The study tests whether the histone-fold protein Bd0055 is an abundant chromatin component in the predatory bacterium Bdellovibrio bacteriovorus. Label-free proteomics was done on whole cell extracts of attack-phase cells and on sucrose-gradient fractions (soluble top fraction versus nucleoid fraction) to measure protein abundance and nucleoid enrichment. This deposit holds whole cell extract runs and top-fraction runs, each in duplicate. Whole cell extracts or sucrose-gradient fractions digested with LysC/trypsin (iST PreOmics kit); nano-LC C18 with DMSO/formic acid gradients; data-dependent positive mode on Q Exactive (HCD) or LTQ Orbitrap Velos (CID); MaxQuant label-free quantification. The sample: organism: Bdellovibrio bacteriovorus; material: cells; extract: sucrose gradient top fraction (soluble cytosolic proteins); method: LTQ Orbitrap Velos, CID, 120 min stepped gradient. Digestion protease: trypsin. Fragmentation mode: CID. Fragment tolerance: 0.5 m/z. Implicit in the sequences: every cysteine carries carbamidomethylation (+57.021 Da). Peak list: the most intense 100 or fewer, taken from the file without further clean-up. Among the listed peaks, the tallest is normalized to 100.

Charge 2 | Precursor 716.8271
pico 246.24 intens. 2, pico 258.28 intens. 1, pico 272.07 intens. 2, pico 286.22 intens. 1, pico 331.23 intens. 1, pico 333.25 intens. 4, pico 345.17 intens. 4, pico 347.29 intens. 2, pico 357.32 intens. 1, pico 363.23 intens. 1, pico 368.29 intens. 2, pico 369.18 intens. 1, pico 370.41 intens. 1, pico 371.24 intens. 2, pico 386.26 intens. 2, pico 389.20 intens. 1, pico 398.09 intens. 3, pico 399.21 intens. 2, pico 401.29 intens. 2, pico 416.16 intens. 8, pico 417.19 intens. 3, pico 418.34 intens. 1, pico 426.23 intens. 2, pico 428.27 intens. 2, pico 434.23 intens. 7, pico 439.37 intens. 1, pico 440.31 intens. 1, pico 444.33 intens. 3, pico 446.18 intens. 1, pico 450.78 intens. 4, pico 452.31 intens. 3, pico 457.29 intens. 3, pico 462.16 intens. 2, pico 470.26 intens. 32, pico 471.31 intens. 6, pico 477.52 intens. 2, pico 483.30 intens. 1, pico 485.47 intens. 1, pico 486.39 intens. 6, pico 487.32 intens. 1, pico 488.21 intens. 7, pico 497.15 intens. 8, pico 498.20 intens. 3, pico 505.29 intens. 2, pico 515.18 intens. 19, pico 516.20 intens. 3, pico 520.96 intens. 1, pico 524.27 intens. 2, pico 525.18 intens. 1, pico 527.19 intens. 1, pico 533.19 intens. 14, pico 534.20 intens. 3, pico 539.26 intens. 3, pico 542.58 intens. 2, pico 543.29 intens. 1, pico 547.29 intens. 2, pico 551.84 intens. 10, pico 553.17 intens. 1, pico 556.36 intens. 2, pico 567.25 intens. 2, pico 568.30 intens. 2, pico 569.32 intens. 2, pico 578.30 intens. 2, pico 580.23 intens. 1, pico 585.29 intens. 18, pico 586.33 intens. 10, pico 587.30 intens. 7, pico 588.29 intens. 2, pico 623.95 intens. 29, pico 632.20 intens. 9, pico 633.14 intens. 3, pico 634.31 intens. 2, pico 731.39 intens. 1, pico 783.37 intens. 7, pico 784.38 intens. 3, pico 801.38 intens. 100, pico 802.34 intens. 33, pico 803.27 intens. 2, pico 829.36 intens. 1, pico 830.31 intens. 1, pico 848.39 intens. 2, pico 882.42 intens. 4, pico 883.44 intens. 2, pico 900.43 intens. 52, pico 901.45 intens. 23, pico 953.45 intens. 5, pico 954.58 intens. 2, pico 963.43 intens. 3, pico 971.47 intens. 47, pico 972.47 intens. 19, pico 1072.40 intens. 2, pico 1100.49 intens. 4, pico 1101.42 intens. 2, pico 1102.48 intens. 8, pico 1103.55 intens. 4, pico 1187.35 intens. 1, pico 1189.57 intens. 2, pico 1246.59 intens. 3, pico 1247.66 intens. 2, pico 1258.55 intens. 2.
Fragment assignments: 801.38 -> y7, 900.43 -> y8, 971.47 -> y9, 802.34 -> y7 13C, 470.26 -> y4, 623.95 -> y12(2+), 901.45 -> y8 13C, 515.18 -> b6-H2O, 972.47 -> y9 13C, 585.29 -> y5, 533.19 -> b6, 551.84 -> y10(2+), 632.20 -> b7, 1102.48 -> y10, 434.23 -> a5, 783.37 -> y7-H2O, 486.39 -> y9(2+), 471.31 -> y4 13C, 953.45 -> y9-H2O, 333.25 -> y3, 1100.49 -> b11, 882.42 -> y8-H2O, 1103.55 -> y10 13C, 450.78 -> y8(2+), 534.20 -> b6 13C, 963.43 -> b10, 444.33 -> b5-H2O, 1246.59 -> y12, 452.31 -> y4-H2O, 633.14 -> b7 13C, 401.29 -> y7(2+), 462.16 -> b5, 505.29 -> a6, 954.58 -> y9-H2O 13C, 568.30 -> y5-NH3, 1247.66 -> y12 13C, 1101.42 -> b11 13C
Ranking:
1) VSGSMAVTDDHSAR: 99%
Calculated monoisotopic mass: 1431.6412 Da
Precursor error: -1.1 ppm
Intensity explained: 77%
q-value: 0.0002
Protein's organism: Bdellovibrio bacteriovorus
Order not fixed by the main ion series: V1-S2, G3-S4, T8-D9, S12-R14